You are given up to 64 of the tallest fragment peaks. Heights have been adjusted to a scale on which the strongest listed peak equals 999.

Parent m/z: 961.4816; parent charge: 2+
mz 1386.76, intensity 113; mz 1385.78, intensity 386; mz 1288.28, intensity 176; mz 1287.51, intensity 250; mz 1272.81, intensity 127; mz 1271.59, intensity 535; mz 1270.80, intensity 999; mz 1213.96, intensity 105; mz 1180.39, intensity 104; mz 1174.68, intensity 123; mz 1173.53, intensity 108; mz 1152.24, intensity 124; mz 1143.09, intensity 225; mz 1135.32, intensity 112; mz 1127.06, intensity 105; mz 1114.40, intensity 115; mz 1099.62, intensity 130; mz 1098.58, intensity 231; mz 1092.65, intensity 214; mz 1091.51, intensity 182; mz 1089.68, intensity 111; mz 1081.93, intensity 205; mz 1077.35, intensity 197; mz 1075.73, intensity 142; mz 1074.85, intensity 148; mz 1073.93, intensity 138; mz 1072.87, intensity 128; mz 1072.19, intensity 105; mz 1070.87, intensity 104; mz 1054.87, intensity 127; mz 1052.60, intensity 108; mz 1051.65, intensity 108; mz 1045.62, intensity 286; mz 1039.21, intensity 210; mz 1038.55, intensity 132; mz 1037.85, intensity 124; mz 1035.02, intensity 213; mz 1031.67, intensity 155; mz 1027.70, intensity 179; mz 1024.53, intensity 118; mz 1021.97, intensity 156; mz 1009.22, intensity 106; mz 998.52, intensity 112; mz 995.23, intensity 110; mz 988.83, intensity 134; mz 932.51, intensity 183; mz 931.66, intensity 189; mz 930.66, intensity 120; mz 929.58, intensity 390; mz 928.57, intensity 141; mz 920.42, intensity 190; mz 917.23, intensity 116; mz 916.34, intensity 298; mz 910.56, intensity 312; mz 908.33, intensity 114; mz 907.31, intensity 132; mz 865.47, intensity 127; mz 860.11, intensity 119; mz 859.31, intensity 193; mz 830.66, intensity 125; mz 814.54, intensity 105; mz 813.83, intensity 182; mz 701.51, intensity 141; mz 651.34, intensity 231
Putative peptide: FFLQDPQ(deam)SQELDVQVK - fair, 65%; alternatively FFLQ(deam)DPQSQELDVQVK - speculative, 10%; alternatively something unlisted - speculative, 25%
Positional isomers that this scan does not fully resolve.
Ion assignments, assuming the first: 651.34 = b5, 701.51 = y6, 830.66 = y7, 859.31 = b7-H2O, 1045.62 = y9, 1092.65 = b9, 1174.68 = y10

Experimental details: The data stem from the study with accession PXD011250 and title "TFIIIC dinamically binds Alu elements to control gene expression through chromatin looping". The sample originates from Homo sapiens. The protease here was trypsin. These are CID spectra acquired on LTQ Orbitrap Velos. Fragments were measured at unit resolution, so match them within 0.5 m/z.